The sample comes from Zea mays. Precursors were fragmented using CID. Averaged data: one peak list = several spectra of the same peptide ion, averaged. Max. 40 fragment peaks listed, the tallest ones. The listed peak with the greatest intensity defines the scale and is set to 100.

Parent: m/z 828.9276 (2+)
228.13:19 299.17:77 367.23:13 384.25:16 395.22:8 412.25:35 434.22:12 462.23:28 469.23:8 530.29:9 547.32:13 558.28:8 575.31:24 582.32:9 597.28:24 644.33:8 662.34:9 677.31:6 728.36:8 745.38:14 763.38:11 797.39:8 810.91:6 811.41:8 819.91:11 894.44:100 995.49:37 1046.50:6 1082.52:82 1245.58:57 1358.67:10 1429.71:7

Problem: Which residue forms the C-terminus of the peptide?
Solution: Lysine, i.e. K.

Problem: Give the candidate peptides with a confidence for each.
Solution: INALYSTPSIYTDAK
Certainty: 0.99
Other contenders: none found

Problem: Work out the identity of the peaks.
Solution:
434.22: y4
597.28: y5
797.39: y7
894.44: y8
995.49: y9
1082.52: y10
1245.58: y11
1358.67: y12
1429.71: y13
228.13: b2
299.17: b3
412.25: b4
575.31: b5
662.34: b6
763.38: b7
395.22: b4-NH3
558.28: b5-NH3
644.33: b6-H2O
745.38: b7-H2O
384.25: a4
547.32: a5
819.91: prec-H2O(2+)
462.23: internal NALY
677.31: internal PSIYTD

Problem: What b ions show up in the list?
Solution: b2, b3, b4, b5, b6 and b7.